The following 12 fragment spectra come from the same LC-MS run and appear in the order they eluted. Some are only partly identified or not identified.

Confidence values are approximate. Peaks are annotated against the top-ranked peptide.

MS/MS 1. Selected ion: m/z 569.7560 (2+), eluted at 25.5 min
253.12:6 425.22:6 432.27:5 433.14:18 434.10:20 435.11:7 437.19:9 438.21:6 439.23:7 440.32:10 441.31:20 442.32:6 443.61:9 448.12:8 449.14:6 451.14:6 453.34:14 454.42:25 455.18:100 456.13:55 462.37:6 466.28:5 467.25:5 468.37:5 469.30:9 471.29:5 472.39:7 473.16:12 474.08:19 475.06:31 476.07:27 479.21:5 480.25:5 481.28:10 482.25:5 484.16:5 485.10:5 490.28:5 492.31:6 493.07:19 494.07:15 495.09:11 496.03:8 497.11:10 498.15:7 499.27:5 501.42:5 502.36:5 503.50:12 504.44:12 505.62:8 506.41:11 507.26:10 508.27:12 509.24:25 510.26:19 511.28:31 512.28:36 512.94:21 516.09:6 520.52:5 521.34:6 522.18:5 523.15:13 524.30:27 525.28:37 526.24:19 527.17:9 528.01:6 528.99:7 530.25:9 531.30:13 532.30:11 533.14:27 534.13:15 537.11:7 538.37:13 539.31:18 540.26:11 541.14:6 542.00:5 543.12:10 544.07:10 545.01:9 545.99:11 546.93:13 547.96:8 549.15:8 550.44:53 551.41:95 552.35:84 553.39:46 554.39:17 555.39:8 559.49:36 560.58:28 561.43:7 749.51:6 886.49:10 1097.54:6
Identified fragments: none
Proposed peptides: not identified

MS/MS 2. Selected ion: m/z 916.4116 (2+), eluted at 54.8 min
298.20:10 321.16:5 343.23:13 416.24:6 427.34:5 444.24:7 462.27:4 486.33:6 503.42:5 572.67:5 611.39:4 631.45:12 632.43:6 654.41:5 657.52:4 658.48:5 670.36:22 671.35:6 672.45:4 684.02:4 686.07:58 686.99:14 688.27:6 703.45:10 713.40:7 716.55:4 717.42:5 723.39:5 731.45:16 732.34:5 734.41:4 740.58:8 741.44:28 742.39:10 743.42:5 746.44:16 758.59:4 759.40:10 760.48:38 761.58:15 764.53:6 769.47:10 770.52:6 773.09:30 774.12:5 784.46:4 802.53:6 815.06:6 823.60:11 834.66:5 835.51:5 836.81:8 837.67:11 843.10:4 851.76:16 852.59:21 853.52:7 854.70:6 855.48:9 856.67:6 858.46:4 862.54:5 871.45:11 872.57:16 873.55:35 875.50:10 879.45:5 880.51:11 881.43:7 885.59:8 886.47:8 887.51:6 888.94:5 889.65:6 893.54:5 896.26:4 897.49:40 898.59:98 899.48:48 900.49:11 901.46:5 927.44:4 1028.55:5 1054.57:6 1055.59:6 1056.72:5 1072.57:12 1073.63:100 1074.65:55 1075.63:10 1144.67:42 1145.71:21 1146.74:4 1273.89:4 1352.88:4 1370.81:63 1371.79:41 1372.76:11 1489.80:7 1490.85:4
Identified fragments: none
Proposed peptides: unidentified

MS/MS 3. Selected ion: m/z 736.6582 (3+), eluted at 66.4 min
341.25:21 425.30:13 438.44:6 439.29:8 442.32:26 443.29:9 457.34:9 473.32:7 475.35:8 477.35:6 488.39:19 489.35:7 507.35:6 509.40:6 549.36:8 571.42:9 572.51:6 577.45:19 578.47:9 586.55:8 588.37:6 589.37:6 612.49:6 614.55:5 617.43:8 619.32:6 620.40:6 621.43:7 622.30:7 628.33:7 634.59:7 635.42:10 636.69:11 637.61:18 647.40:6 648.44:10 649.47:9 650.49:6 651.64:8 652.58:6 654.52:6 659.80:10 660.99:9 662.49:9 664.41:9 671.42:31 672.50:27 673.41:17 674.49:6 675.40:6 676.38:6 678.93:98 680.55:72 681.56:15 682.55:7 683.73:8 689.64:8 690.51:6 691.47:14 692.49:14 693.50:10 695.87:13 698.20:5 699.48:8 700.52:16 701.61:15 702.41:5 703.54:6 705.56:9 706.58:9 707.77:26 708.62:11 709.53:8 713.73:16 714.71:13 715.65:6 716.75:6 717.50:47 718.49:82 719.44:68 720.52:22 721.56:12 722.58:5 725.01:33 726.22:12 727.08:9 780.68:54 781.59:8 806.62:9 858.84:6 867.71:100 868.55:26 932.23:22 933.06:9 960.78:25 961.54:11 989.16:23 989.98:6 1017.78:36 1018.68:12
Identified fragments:
- y6, 648.44
- y10++, 586.55
- y12++, 680.55
- y15++, 867.71
- y16++, 932.23
- y17++, 960.78
- y18++, 989.16
- y19+++, 678.93
- y5 or y10-H2O++, 577.45
- y14++ or b15++, 780.68
- y19++ or b20++, 1017.78
Proposed peptides:
  SSGGGEC(pam)TVSTQEHEAPGTFR, speculative, 30%

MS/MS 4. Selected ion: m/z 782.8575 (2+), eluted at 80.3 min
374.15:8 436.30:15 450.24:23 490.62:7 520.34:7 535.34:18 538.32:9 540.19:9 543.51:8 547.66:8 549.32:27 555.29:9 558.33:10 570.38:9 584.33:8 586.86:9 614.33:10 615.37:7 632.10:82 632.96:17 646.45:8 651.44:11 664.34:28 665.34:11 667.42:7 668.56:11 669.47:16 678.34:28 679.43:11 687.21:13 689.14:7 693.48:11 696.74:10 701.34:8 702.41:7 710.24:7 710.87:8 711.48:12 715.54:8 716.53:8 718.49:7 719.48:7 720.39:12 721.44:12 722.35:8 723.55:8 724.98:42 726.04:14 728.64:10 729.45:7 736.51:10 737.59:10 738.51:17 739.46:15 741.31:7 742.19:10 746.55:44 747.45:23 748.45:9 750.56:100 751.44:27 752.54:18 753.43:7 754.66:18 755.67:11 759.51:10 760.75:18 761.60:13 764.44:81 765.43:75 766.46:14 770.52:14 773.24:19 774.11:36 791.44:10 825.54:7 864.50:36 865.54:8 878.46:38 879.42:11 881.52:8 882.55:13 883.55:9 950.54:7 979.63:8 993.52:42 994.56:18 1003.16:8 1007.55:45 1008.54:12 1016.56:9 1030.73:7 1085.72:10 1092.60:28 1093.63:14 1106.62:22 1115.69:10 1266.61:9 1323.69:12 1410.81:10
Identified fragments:
- y3, 450.24
- y4, 549.32
- y5, 678.34
- y6, 791.44
- y7, 878.46
- y8, 1007.55
- y9, 1106.62
- y10, 1266.61
- y11, 1323.69
- b6, 558.33
- b7, 687.21
- b10, 1016.56
- b6-H2O, 540.19
- prec-H2O++, 774.11
- y5 13C, 679.43
- y7 13C, 879.42
- y8 13C, 1008.54
Proposed peptides:
  GPSGC(cam)VESLEVTC(pam)R, fair, 70%

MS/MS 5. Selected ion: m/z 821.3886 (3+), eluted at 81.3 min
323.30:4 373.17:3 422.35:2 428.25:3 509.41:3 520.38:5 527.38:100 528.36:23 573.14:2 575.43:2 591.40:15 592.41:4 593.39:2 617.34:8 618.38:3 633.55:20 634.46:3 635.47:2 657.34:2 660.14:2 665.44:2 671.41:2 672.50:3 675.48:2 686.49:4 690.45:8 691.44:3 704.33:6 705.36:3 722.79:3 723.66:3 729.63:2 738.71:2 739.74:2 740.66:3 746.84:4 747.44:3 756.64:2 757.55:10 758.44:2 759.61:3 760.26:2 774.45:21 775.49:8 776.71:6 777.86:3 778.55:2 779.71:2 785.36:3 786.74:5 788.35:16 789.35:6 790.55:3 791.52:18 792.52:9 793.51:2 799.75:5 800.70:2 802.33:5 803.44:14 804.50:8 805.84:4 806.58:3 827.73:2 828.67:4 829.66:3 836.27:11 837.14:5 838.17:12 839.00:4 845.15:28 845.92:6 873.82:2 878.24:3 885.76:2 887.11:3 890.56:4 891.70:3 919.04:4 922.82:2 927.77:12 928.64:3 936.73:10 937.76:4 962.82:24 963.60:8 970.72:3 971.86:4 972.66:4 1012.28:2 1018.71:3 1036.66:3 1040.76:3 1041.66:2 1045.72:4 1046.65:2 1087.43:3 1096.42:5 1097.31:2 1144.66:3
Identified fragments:
- y4, 520.38
- y5, 591.40
- y6, 690.45
- y7, 791.52
- y8, 890.56
- y9, 1018.71
- y15++, 838.17
- b3, 428.25
- b6, 788.35
- b14++, 836.27
- b16++, 936.73
- y7-NH3, 774.45
- b16-H2O++, 927.77
- y5 13C, 592.41
- y6 13C, 691.44
- y7-NH3 13C, 775.49
- b6 13C, 789.35
- y7 13C, 792.52
- y8 13C, 891.70
Proposed peptides:
  R(me)QEC(cam)SIPVC(cam)GQDQVTVAM(ox)TPR, tentative, 50%
  RQE(me)C(cam)SIPVC(cam)GQDQVTVAM(ox)TPR, speculative, 35%
Too few site-determining ions to place the modification firmly.
Source protein: Prothrombin (F2, P00734)

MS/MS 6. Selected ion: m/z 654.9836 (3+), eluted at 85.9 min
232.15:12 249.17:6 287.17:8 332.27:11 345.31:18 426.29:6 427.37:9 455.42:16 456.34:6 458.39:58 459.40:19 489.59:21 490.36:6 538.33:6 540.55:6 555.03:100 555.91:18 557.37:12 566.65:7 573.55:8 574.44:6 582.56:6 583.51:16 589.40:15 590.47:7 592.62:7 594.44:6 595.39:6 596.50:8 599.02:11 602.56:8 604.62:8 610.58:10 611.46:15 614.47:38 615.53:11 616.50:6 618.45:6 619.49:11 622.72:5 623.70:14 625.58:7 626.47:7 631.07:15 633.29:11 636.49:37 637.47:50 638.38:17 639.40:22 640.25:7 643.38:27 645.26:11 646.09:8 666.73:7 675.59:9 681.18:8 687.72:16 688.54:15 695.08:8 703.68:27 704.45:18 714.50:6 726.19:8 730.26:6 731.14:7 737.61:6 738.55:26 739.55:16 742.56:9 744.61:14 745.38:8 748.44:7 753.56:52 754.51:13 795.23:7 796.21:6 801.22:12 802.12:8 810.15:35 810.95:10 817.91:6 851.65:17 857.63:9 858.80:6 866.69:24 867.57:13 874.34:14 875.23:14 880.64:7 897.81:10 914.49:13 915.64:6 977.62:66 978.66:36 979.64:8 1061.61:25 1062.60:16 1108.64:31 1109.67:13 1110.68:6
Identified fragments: none
Proposed peptides: not identified

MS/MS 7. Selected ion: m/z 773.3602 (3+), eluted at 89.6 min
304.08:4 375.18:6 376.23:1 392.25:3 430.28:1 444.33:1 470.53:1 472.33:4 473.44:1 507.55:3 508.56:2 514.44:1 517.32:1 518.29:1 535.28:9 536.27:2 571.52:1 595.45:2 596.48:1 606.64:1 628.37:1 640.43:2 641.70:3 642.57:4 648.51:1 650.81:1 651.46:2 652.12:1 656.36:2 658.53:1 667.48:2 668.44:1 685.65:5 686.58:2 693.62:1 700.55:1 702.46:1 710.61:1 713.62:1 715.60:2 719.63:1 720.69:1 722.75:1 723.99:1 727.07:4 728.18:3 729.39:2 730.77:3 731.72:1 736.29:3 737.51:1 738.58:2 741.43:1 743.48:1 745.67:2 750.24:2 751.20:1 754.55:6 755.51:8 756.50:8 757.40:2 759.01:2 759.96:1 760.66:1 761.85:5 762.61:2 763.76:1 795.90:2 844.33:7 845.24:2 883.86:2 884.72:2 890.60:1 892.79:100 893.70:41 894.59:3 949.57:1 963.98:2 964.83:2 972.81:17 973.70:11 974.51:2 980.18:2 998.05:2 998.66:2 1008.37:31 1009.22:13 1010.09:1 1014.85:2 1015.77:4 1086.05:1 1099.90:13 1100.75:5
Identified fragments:
- y14++, 685.65
- y18++, 892.79
- y19++, 972.81
- y20++, 1008.37
- b2, 304.08
- b3, 375.18
- b4, 535.28
- b3 13C, 376.23
- b4 13C, 536.27
Proposed peptides:
  C(cam)E(me)AC(cam)PPGYSGPTHQGVGLAFAK, good, 90%
Intensity explained: 41%; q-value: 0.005; Source protein: Cartilage oligomeric matrix protein (COMP, P49747); Stretches of unproven order: C1-E2, P5-Y8, S9-K22

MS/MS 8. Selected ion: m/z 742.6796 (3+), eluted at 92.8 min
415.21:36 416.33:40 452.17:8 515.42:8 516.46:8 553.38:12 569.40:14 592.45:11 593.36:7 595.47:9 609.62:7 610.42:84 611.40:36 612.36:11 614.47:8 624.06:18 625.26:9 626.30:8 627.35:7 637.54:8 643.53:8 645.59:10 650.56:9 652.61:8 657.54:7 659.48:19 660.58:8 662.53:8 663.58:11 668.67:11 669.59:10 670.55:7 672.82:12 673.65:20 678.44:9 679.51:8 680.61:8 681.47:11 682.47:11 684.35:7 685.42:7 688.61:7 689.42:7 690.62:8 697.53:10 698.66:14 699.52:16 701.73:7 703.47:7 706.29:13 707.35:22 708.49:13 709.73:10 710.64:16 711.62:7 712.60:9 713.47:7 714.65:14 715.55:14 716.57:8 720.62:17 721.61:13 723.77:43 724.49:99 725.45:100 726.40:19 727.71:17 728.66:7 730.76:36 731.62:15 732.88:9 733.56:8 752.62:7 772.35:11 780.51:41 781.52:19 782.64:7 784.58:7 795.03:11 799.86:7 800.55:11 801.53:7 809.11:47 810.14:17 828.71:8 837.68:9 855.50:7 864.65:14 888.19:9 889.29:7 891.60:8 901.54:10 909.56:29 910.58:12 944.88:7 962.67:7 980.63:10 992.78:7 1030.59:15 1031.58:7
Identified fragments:
- y4, 553.38
- y5, 610.42
- y7, 780.51
- y8, 909.56
- y9, 980.63
- y12++, 663.58
- y14++, 784.58
- y15++, 864.65
- b8, 901.54
- b11++, 624.06
- b13++, 723.77
- b14++, 752.62
- b15++, 809.11
- b16++, 837.68
- b17++, 888.19
- b6 or b12++, 659.48
- y5 13C, 611.40
- y7 13C, 781.52
- y8 13C, 910.58
Proposed peptides:
  DKLAAC(cam)LEGNC(pam)AEGLGTNYR, fair, 70%

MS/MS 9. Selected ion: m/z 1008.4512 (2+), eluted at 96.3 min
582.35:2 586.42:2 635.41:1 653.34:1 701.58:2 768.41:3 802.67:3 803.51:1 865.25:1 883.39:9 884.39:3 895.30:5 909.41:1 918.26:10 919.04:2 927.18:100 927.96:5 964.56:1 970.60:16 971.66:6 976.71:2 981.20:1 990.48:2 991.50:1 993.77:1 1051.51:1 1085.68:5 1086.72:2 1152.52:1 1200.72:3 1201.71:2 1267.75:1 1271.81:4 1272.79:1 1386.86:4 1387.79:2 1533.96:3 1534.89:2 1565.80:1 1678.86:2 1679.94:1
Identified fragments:
- b7, 768.41
- b8, 883.39
- b10, 1051.51
- b17++, 918.26
- b8 13C, 884.39
Proposed peptides:
  M(ox)TAFDADDPATDNALLRY, good, 90%
Intensity explained: 12%; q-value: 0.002; Source protein: Cadherin-13 (CDH13, P55290); Stretches of unproven order: M1-D7, P9-A10, T11-R17

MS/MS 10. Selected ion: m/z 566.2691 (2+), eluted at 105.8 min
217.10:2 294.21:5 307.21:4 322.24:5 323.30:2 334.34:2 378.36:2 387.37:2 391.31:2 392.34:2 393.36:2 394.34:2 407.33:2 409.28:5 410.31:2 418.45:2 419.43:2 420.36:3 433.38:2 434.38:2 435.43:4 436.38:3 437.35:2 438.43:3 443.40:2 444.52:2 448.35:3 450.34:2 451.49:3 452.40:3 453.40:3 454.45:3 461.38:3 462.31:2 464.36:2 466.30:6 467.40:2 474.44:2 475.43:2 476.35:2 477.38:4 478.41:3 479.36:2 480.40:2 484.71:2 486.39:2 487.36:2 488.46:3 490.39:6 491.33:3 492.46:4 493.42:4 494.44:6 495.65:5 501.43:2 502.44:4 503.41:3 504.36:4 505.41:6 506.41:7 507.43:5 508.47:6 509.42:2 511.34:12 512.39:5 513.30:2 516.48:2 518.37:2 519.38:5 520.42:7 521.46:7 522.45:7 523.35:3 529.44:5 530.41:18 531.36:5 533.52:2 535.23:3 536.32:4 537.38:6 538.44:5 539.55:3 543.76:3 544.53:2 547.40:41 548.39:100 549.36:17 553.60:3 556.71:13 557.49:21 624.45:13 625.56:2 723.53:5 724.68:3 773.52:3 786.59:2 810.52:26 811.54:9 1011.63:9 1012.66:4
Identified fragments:
- y2, 307.21
- y4, 511.34
- y5, 624.45
- y6, 723.53
- y7, 810.52
- b2, 322.24
- b3, 409.28
- b4-H2O, 490.39
- a2, 294.21
- prec-H2O++, 557.49
- y4 13C, 512.39
- y5 13C, 625.56
- y6 13C, 724.68
- y7 13C, 811.54
Proposed peptides:
  C(pam)FSVLGFC(cam)K, good, 90%
Intensity explained: 21%; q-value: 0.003; Source protein: X-ray repair cross-complementing protein 5 (XRCC5, P13010); Stretches of unproven order: C1-F2, G6-F7, C8-K9

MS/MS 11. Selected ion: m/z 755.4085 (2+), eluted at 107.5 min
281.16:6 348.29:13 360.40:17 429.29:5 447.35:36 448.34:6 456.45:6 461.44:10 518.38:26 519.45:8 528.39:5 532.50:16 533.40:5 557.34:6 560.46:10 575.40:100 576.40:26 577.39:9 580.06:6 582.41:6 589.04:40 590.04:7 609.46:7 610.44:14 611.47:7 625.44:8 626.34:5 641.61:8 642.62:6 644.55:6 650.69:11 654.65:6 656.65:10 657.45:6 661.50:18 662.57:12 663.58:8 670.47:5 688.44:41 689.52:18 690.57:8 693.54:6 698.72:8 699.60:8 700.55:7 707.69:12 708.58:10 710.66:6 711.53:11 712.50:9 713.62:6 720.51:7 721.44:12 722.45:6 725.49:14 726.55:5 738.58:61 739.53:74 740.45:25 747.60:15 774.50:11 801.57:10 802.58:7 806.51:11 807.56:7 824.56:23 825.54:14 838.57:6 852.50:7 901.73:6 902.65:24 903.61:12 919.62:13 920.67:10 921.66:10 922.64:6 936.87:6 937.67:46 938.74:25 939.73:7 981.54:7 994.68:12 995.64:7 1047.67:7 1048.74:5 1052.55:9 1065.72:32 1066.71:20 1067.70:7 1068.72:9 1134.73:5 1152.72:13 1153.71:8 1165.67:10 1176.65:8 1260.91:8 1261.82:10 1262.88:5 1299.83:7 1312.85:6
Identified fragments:
- y4, 461.44
- y6, 739.53
- y7, 838.57
- y8, 994.68
- y9, 1065.72
- y13++, 711.53
- b11, 1176.65
- b11++, 589.04
- y6-H2O, 721.44
- y9-H2O, 1047.67
- y6 13C, 740.45
- y8 13C, 995.64
- y9-H2O 13C, 1048.74
- y9 13C, 1066.71
Proposed peptides:
  SSAPTARVFMKSVK as its M+1 isotope, tentative, 50%

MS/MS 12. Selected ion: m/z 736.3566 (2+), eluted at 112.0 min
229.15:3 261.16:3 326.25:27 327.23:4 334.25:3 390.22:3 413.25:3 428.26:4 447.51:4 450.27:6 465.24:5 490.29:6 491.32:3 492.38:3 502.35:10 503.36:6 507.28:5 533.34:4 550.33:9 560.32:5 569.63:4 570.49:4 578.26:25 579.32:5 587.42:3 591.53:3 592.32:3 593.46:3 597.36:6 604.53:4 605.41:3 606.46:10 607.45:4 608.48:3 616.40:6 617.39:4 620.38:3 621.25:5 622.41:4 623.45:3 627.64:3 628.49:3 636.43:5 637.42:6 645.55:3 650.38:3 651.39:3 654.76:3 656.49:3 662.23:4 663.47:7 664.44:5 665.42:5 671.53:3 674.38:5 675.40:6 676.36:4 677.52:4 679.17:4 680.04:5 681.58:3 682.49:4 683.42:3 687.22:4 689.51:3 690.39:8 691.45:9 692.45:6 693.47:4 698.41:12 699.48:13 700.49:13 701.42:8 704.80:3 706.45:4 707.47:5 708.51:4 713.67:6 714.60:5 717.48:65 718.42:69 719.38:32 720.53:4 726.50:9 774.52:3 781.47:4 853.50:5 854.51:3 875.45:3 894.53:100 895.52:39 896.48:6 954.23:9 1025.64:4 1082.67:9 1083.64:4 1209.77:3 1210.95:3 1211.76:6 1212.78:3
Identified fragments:
- y3, 450.27
- y4, 597.36
- y5, 698.41
- y7, 894.53
- y8, 1025.64
- y9, 1082.67
- y10++, 606.46
- b2, 261.16
- b5, 578.26
- b6, 675.40
- b7, 774.52
- b8, 875.45
- b5-H2O, 560.32
- a5, 550.33
- y7 13C, 895.52
- y9 13C, 1083.64
Proposed peptides:
  IFEGMPVTFTC(cam)R(me), good, 85%
Intensity explained: 31%; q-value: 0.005; Source protein: Palladin (PALLD, Q8WX93); Stretches of unproven order: I1-F2, T10-R12

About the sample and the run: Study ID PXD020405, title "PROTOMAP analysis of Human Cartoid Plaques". The analysed material came from Homo sapiens. Conditions of this sample: material: carotid atherosclerotic plaque tissue; clinical group: carotid atherosclerosis; method: SDS-PAGE in-gel tryptic digest, label-free LC-MS/MS; fraction: gel band 6. The digest was prepared with trypsin. Ion dissociation was performed by CID. Fragment m/z values are accurate only to about 0.5.